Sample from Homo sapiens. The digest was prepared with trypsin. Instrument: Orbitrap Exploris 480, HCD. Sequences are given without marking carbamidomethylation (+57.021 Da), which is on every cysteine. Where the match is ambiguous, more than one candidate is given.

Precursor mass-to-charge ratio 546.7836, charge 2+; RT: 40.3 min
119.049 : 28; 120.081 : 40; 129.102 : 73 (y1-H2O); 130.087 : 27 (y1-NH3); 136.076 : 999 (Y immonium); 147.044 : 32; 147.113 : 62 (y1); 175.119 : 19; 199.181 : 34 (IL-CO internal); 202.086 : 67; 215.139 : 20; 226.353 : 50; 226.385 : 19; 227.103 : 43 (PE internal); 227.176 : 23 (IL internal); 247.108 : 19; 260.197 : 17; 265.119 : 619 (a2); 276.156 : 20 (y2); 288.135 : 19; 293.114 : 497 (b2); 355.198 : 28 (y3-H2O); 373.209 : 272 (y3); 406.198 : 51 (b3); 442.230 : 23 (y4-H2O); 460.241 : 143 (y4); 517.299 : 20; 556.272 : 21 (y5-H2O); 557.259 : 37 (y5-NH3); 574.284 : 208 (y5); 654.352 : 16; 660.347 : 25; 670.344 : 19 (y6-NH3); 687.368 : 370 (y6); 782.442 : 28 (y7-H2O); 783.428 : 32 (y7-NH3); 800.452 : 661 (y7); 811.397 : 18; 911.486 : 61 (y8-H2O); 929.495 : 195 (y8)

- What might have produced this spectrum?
  YEILNSPEK
Posterior probability: 99%

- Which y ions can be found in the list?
  y1, y2, y3, y4, y5, y6, y7 and y8.

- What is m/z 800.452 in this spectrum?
  The peak at m/z 800.452 is y7: the last 7 residues (ILNSPEK), charge 1+.

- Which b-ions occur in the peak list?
  b2 and b3.

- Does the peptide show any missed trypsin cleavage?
  Missed sites: 0.